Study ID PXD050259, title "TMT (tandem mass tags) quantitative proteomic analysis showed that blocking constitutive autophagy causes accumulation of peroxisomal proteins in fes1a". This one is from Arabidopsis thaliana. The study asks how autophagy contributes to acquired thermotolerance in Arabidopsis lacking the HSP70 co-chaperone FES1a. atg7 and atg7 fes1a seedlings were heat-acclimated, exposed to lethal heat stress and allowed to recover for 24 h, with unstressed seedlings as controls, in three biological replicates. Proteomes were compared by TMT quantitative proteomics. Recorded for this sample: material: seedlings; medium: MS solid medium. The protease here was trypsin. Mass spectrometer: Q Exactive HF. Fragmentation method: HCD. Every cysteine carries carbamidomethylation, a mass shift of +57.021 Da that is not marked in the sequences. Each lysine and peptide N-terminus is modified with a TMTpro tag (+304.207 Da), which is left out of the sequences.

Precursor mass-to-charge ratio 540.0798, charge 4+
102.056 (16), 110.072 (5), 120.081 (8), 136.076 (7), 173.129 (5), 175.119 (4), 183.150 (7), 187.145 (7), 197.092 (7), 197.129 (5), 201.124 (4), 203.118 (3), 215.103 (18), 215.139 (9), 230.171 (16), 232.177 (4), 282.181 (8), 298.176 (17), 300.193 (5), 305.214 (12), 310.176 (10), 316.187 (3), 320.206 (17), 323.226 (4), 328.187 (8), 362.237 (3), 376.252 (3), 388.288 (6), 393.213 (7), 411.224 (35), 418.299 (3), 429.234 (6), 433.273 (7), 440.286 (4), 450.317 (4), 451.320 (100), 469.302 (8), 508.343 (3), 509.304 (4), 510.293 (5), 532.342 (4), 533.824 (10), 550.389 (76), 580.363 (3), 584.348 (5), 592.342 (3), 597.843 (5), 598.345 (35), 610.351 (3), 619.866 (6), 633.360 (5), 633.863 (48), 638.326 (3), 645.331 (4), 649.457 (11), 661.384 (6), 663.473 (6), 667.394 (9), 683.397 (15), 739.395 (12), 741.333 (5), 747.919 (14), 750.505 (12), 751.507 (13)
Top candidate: KAEEEAVEIVK
Estimated confidence: firm
Modified residues: only the fixed ones | Molecular formula: C78[13C]21H168N16[15N]6O29 | Error: +1.2 ppm | Intensity explained: 47% | Bond coverage: 8 of 10 | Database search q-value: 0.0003 | Order not fixed by the main ion series: K1-E3
Peak annotations: 102.056 = imm. E; 305.214 = whole tag; 451.320 = y1; 469.302 = b3++; 533.824 = b4++; 550.389 = y2; 598.345 = b5++; 633.863 = b6++; 663.473 = y3; 683.397 = b7++; 747.919 = b8++